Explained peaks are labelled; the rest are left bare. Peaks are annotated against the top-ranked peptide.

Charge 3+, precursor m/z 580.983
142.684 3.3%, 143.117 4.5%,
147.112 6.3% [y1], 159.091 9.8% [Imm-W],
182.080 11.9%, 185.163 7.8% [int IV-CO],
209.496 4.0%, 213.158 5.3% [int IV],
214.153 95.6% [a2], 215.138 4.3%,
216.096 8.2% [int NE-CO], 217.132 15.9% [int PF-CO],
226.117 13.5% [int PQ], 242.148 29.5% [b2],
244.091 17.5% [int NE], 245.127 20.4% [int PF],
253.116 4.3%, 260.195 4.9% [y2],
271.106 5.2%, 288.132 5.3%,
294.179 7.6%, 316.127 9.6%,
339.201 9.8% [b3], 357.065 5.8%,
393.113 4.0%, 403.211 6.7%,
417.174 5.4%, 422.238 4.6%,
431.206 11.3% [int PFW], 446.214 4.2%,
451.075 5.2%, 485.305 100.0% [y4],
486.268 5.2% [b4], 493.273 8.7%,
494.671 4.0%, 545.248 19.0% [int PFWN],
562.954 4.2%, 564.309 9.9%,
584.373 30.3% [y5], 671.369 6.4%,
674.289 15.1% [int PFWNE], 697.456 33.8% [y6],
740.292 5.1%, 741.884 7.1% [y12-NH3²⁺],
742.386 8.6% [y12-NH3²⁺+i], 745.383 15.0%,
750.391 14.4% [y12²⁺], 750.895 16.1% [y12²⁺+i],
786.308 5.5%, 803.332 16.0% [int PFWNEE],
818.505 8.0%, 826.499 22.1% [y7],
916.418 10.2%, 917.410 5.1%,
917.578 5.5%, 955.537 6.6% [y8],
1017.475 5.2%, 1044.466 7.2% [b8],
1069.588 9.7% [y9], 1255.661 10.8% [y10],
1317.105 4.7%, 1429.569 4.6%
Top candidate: [Carbamidomethyl]-ALPFWNEEIVPQIK (confidence 0.70)

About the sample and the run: Sample source (organism): Homo sapiens. Cleavage enzyme: trypsin. Tandem mass spectra were obtained on Orbitrap Fusion Lumos by means of HCD fragmentation.